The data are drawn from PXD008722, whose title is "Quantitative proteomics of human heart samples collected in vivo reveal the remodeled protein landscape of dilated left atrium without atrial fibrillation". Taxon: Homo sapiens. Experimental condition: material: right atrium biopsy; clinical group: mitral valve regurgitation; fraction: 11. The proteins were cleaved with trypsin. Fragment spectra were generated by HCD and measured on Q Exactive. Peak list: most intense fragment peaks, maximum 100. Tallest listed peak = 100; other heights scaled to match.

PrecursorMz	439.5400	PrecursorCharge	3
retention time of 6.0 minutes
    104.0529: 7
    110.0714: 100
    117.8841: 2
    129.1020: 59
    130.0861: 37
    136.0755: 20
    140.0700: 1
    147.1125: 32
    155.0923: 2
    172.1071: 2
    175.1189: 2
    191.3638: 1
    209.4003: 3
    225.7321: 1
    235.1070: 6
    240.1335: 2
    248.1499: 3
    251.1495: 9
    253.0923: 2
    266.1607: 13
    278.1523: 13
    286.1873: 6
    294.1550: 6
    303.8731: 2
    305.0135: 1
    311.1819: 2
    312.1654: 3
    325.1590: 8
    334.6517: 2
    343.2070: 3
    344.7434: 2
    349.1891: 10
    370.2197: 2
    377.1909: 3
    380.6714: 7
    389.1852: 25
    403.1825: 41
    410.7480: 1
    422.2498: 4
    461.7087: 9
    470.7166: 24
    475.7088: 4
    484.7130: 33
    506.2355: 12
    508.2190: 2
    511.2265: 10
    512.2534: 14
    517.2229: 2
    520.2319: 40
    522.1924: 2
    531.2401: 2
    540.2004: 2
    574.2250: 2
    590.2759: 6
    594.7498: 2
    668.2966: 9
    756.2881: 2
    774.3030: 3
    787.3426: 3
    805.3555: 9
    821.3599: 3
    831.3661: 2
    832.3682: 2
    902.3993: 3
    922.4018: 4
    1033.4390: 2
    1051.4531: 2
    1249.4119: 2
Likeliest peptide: HKETGN[+0.9840]HYAMK, probability 98%
Modified residues: deamidation on N6; Molecular formula: C56H85N17O18S; Monoisotopic mass: 1315.5979 Da; Bonds covered: 9 of 10; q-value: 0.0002; Source protein: cAMP-dependent protein kinase catalytic subunit alpha (PRKACA, P17612); Protein's organism: Homo sapiens; Measured neutral mass: 1315.598 Da
Peak labels: 104.0529 [imm M], 110.0714 [imm H], 129.1020 [y1-18], 130.0861 [y1-17], 136.0755 [imm Y], 147.1125 [y1], 235.1070 [internal YA], 248.1499 [b2-18], 253.0923 [internal N[+0.9840]H], 266.1607 [b2], 278.1523 [y2], 325.1590 [y5(2+)], 334.6517 [b6(2+)], 349.1891 [y3], 377.1909 [b3-18], 403.1825 [b7(2+)], 461.7087 [y8(2+)], 475.7088 [b8-18(2+)], 484.7130 [b8(2+)], 511.2265 [b9-18(2+)], 512.2534 [y4], 517.2229 [y9-18(2+)], 520.2319 [b9(2+)], 590.2759 [y10(2+)], 668.2966 [b6], 787.3426 [b7-18], 805.3555 [b7], 821.3599 [y7], 922.4018 [y8], 1033.4390 [y9-18], 1051.4531 [y9]